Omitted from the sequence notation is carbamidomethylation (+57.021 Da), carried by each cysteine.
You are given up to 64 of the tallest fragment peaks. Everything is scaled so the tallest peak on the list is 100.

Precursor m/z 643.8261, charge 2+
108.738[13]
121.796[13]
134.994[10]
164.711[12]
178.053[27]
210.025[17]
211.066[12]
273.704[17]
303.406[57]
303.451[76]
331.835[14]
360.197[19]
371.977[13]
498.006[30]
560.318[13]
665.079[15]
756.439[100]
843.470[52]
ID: ASGNNSPVTVGQR (confidence 90%)
Mods: none
Molecular formula: C51H87N19O20
Calculated mass: 1285.6375 Da
Error: +0.1 ppm
Matched intensity: 36%
Bonds covered: 4 of 12
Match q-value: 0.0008
Taxon: Drosophila virilis
Observed mass: 1285.638 Da
Identified fragments: y_3+ 360.20, y_5+ 560.32, y_7+ 756.44, y_8+ 843.47

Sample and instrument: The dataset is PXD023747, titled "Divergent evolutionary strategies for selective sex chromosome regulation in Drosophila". Organism of origin: Drosophila virilis. The sample: treatment: FLAG pull-down of MSL2vir-FLAG; extract: anti-FLAG affinity purification, on-bead tryptic digest. Enzyme: trypsin. The instrument was Q Exactive HF, and the fragmentation method was HCD.